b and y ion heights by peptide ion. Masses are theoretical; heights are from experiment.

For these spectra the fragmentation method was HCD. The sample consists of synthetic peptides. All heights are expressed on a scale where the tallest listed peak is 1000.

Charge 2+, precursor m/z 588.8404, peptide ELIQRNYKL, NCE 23
[934.5469, 362] <y7>
[917.4839, 1000] <b7>
[821.4628, 396] <y6>
[754.4206, 190] <b6>
[693.4042, 172] <y5>
[524.3191, 241] <y8++>
[523.2931, 965] <b8++>
[484.2766, 52] <b4>
[467.7771, 466] <y7++>
[459.2456, 138] <b7++>
[356.2180, 86] <b3>
[260.1969, 310] <y2>
[243.1339, 500] <b2>

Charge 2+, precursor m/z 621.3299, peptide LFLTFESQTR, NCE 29
[1128.5684, 90] <y9>
[981.5000, 890] <y8>
[868.4159, 1000] <y7>
[767.3682, 630] <y6>
[620.2998, 330] <y5>
[491.2572, 290] <y4>
[475.2915, 60] <b4>
[434.7116, 20] <y7++>
[404.2252, 40] <y3>
[384.1878, 30] <y6++>
[374.2438, 100] <b3>
[276.1666, 30] <y2>
[261.1598, 830] <b2>
[175.1190, 30] <y1>

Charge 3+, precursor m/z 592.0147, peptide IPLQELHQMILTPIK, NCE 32
[1450.8086, 12] <y12>
[1322.7501, 49] <y11>
[1203.6554, 74] <b10>
[1193.7075, 49] <y10>
[1090.5714, 111] <b9>
[1080.6234, 173] <y9>
[959.5309, 12] <b8>
[943.5645, 234] <y8>
[831.4723, 987] <b7>
[830.9764, 691] <y14++>
[815.5059, 358] <y7>
[782.4500, 605] <y13++>
[757.9236, 25] <b13++>
[725.9080, 445] <y12++>
[709.3972, 74] <b12++>
[694.4134, 37] <b6>
[684.4655, 247] <y6>
[661.8787, 111] <y11++>
[658.8734, 25] <b11++>
[602.3314, 185] <b10++>
[597.3574, 123] <y10++>
[581.3293, 198] <b5>
[571.3813, 222] <y5>
[545.7893, 370] <b9++>
[540.8154, 160] <y9++>
[480.2691, 247] <b8++>
[472.2859, 25] <y8++>
[458.2973, 309] <y4>
[452.2867, 25] <b4>
[416.2398, 49] <b7++>
[357.2496, 1000] <y3>
[324.2282, 37] <b3>
[260.1969, 99] <y2>
[211.1441, 642] <b2>
[147.1128, 555] <y1>

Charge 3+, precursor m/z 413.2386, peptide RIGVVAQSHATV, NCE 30
[811.4785, 60] <b8>
[724.4464, 20] <b7>
[713.3577, 170] <y7>
[642.3206, 80] <y6>
[596.3879, 80] <b6>
[560.8147, 70] <b11++>
[541.3036, 10] <y11++>
[525.3508, 490] <b5>
[514.2620, 110] <y5>
[510.2909, 70] <b10++>
[474.7723, 100] <b9++>
[427.2299, 40] <y4>
[426.2823, 1000] <b4>
[357.1825, 20] <y7++>
[327.2139, 160] <b3>
[219.1339, 20] <y2>
[214.1186, 20] <y4++>
[118.0863, 130] <y1>
[110.0706, 80] <H immonium>

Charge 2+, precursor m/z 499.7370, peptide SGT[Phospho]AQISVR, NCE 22
[854.4131, 50] <y7>
[673.3992, 500] <y6>
[638.2545, 160] <b6>
[602.3621, 1000] <y5>
[525.1705, 330] <b5>
[474.3035, 950] <y4>
[397.1119, 110] <b4>
[361.2194, 940] <y3>
[337.2032, 50] <y6++>
[326.0748, 240] <b3>
[301.6847, 50] <y5++>
[274.1874, 100] <y2>
[175.1190, 190] <y1>
[145.0608, 160] <b2>

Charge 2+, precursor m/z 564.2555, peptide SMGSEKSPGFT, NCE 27
[1008.4455, 260] <b10>
[909.4312, 1000] <y9>
[861.3771, 320] <b9>
[852.4098, 90] <y8>
[765.3777, 110] <y7>
[707.3029, 220] <b7>
[636.3351, 110] <y6>
[620.2708, 40] <b6>
[508.2402, 140] <y5>
[504.7264, 300] <b10++>
[492.1759, 40] <b5>
[431.1922, 100] <b9++>
[421.2082, 360] <y4>
[363.1333, 60] <b4>
[276.1013, 110] <b3>
[267.1339, 190] <y2>
[219.0798, 440] <b2>
[120.0655, 520] <y1>

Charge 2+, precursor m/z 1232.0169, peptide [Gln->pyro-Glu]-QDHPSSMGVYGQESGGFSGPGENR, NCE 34
[1828.7919, 140] <y18>
[1697.7513, 370] <y17>
[1640.7300, 150] <y16>
[1541.6615, 550] <y15>
[1378.5981, 490] <y14>
[1321.5768, 140] <y13>
[1193.5182, 270] <y12>
[1085.4357, 210] <b10>
[1064.4756, 470] <y11>
[1050.4580, 140] <y21++>
[977.4435, 160] <y10>
[922.3723, 330] <b9>
[920.4221, 80] <y9>
[823.3040, 410] <b8>
[766.2825, 100] <b7>
[716.3322, 260] <y7>
[635.2420, 270] <b6>
[629.3002, 200] <y6>
[572.2787, 200] <y5>
[548.2100, 230] <b5>
[461.1779, 90] <b4>
[364.1252, 1000] <b3>
[289.1619, 250] <y2>
[175.1190, 500] <y1>

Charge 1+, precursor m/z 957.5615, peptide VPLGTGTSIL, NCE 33
[858.4931, 690] <y9>
[826.4669, 286] <b9>
[761.4404, 60] <y8>
[713.3828, 512] <b8>
[648.3563, 190] <y7>
[626.3508, 298] <b7>
[591.3348, 95] <y6>
[525.3031, 393] <b6>
[490.2871, 36] <y5>
[468.2816, 560] <b5>
[433.2657, 36] <y4>
[367.2340, 560] <b4>
[332.2180, 83] <y3>
[310.2125, 286] <b3>
[245.1860, 131] <y2>
[197.1284, 1000] <b2>
[132.1019, 12] <y1>